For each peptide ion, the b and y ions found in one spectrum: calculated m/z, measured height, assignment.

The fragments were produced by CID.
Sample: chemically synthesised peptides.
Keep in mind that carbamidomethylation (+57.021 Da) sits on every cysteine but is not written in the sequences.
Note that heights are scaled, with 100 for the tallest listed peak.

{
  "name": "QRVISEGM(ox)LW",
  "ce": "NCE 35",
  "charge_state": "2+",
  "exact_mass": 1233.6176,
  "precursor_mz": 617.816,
  "peaks": [[205.097, 30, "y1"], [285.167, 8, "b2"], [318.181, 40, "y2"], [357.201, 2, "b6++"], [384.235, 7, "b3"], [385.711, 4, "b7++"], [459.229, 51, "b8++"], [465.217, 5, "y3"], [497.319, 100, "b4"], [515.771, 72, "b9++"], [522.238, 20, "y4"], [584.352, 18, "b5"], [651.281, 8, "y5"], [713.394, 29, "b6"], [738.313, 72, "y6"], [770.416, 8, "b7"], [851.397, 6, "y7"], [917.451, 54, "b8"], [950.465, 8, "y8"], [1030.535, 59, "b9"], [1106.566, 1, "y9"]]
}

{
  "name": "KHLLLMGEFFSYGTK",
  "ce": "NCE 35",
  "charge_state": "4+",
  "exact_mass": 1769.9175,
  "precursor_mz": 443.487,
  "peaks": [[127.087, 1, "b3+++"], [147.113, 3, "y1"], [153.095, 1, "y3++"], [164.781, 1, "b4+++"], [190.126, 1, "b3++"], [202.476, 1, "b5+++"], [234.626, 9, "y4++"], [246.156, 1, "b6+++"], [246.668, 5, "b4++"], [248.160, 2, "y2"], [265.163, 2, "b7+++"], [266.161, 2, "b2"], [278.142, 22, "y5++"], [303.210, 12, "b5++"], [305.182, 30, "y3"], [308.177, 4, "b8+++"], [351.676, 22, "y6++"], [357.200, 4, "b9+++"], [368.731, 19, "b6++"], [379.245, 8, "b3"], [397.241, 14, "b7++"], [406.223, 30, "b10+++"], [425.211, 43, "y7++"], [435.234, 64, "b11+++"], [461.763, 43, "b8++"], [468.245, 25, "y4"], [489.588, 7, "b12+++"], [489.732, 7, "y8++"], [492.329, 12, "b4"], [508.595, 4, "b13+++"], [518.243, 3, "y9++"], [535.297, 100, "b9++"], [542.278, 6, "b14+++"], [555.277, 73, "y5"], [583.763, 13, "y10++"], [605.413, 7, "b5"], [608.831, 62, "b10++"], [640.305, 3, "y11++"], [702.346, 16, "y6"], [733.879, 1, "b12++"], [736.454, 1, "b6"], [753.389, 1, "y13++"], [762.389, 3, "b13++"], [821.919, 1, "y14++"], [849.414, 1, "y7"], [922.518, 1, "b8"], [978.457, 1, "y8"], [1069.586, 1, "b9"]]
}

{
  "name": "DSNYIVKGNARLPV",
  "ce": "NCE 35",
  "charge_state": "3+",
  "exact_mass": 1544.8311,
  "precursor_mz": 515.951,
  "peaks": [[203.066, 5, "b2"], [215.139, 5, "y2"], [278.184, 2, "y5++"], [317.109, 7, "b3"], [328.223, 3, "y3"], [335.206, 1, "y6++"], [363.716, 1, "y7++"], [410.714, 3, "b7++"], [427.764, 25, "y8++"], [439.224, 2, "b8++"], [477.298, 62, "y9++"], [480.173, 22, "b4"], [484.324, 6, "y4"], [496.246, 3, "b9++"], [531.764, 1, "b10++"], [533.840, 100, "y10++"], [555.361, 5, "y5"], [593.257, 7, "b5"], [609.815, 2, "b11++"], [615.372, 49, "y11++"], [666.357, 27, "b12++"], [669.404, 2, "y6"], [672.393, 84, "y12++"], [692.325, 5, "b6"], [714.883, 2, "b13++"], [715.909, 3, "y13++"], [726.426, 7, "y7"], [820.420, 1, "b7"], [854.521, 1, "y8"], [877.441, 1, "b8"], [991.484, 1, "b9"]]
}

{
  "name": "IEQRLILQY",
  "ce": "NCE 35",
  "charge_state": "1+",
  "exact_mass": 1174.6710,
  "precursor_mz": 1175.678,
  "peaks": [[371.193, 1, "b3"], [423.224, 1, "y3"], [527.294, 5, "b4"], [536.308, 1, "y4"], [640.378, 2, "b5"], [649.392, 1, "y5"], [753.462, 5, "b6"], [805.493, 2, "y6"], [866.546, 6, "b7"], [933.552, 100, "y7"], [994.604, 20, "b8"], [1062.594, 1, "y8"]]
}

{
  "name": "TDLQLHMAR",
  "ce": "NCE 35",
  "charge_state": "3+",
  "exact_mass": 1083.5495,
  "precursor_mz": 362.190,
  "peaks": [[175.119, 2, "y1"], [189.102, 37, "y3++"], [217.082, 100, "b2"], [246.156, 5, "y2"], [257.631, 11, "y4++"], [314.173, 53, "y5++"], [330.166, 8, "b3"], [354.687, 3, "b6++"], [377.197, 17, "y3"], [378.203, 29, "y6++"], [420.208, 1, "b7++"], [434.745, 13, "y7++"], [455.726, 1, "b8++"], [458.225, 3, "b4"], [514.255, 14, "y4"], [571.309, 1, "b5"], [627.340, 18, "y5"], [708.367, 1, "b6"], [755.398, 1, "y6"], [839.408, 1, "b7"], [868.482, 1, "y7"]]
}

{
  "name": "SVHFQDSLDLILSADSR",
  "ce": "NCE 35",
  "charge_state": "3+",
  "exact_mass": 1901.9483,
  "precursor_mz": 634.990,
  "peaks": [[175.119, 1, "y1"], [187.108, 1, "b2"], [189.093, 1, "y3++"], [236.121, 1, "b4++"], [262.151, 18, "y2"], [268.127, 3, "y5++"], [300.150, 2, "b5++"], [324.167, 3, "b3"], [324.669, 6, "y6++"], [377.178, 26, "y3"], [381.211, 5, "y7++"], [401.180, 3, "b7++"], [448.215, 59, "y4"], [471.235, 5, "b4"], [495.267, 4, "y9++"], [515.235, 8, "b9++"], [535.247, 99, "y5"], [571.777, 48, "b10++"], [595.325, 8, "y11++"], [599.294, 34, "b5"], [628.320, 19, "b11++"], [648.331, 73, "y6"], [684.862, 100, "b12++"], [714.321, 15, "b6"], [716.868, 13, "y13++"], [728.378, 89, "b13++"], [761.415, 17, "y7"], [763.896, 17, "b14++"], [790.402, 4, "y14++"], [801.353, 4, "b7"], [821.410, 18, "b15++"], [858.931, 8, "y15++"], [864.926, 7, "b16++"], [874.499, 6, "y8"], [908.465, 2, "y16++"], [914.437, 3, "b8"], [989.526, 1, "y9"], [1029.464, 7, "b9"], [1102.610, 1, "y10"], [1142.548, 18, "b10"], [1189.642, 1, "y11"], [1255.632, 5, "b11"], [1304.669, 1, "y12"]]
}

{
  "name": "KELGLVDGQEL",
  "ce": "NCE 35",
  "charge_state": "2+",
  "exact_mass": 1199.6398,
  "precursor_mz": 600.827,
  "peaks": [[258.145, 12, "b2"], [261.145, 3, "y2"], [271.171, 3, "b5++"], [320.705, 1, "b6++"], [371.229, 7, "b3"], [378.219, 1, "b7++"], [389.203, 1, "y3"], [406.729, 1, "b8++"], [428.250, 3, "b4"], [446.225, 3, "y4"], [535.280, 100, "b10++"], [541.334, 23, "b5"], [561.251, 19, "y5"], [640.403, 32, "b6"], [660.320, 17, "y6"], [755.430, 9, "b7"], [773.404, 2, "y7"], [812.451, 2, "b8"], [830.425, 4, "y8"], [940.510, 17, "b9"], [943.509, 3, "y9"], [1069.552, 7, "b10"]]
}

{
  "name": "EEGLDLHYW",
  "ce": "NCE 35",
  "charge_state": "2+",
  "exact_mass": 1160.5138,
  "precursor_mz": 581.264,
  "peaks": [[205.097, 4, "y1"], [259.092, 2, "b2"], [316.114, 1, "b3"], [367.169, 1, "y5++"], [368.160, 7, "y2"], [397.688, 1, "b7++"], [423.711, 1, "y6++"], [429.198, 1, "b4"], [452.222, 8, "y7++"], [479.219, 1, "b8++"], [505.219, 19, "y3"], [516.743, 1, "y8++"], [544.225, 2, "b5"], [618.303, 28, "y4"], [657.309, 1, "b6"], [733.330, 100, "y5"], [794.368, 2, "b7"], [846.414, 2, "y6"], [903.436, 12, "y7"], [957.431, 3, "b8"], [1032.479, 1, "y8"]]
}

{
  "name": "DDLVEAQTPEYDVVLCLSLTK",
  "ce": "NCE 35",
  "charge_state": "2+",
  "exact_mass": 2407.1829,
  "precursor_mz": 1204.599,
  "peaks": [[361.245, 1, "y3"], [443.214, 3, "b4"], [448.277, 3, "y4"], [561.361, 2, "y5"], [572.256, 4, "b5"], [574.323, 1, "y10++"], [643.293, 7, "b6"], [720.376, 2, "y12++"], [721.391, 6, "y6"], [771.352, 3, "b7"], [819.426, 2, "y14++"], [834.475, 15, "y7"], [872.400, 20, "b8"], [883.456, 1, "y15++"], [933.544, 10, "y8"], [969.452, 2, "b9"], [983.496, 3, "y17++"], [1033.030, 10, "y18++"], [1089.572, 6, "y19++"], [1098.495, 5, "b10"], [1147.085, 1, "y20++"], [1147.639, 9, "y10"], [1261.558, 5, "b11"], [1310.702, 6, "y11"], [1376.585, 4, "b12"], [1439.745, 7, "y12"], [1475.654, 2, "b13"], [1536.798, 100, "y13"], [1574.722, 10, "b14"], [1637.845, 34, "y14"], [1687.806, 7, "b15"], [1765.904, 9, "y15"], [1836.941, 7, "y16"], [1847.837, 4, "b16"], [1960.921, 1, "b17"], [1965.984, 2, "y17"]]
}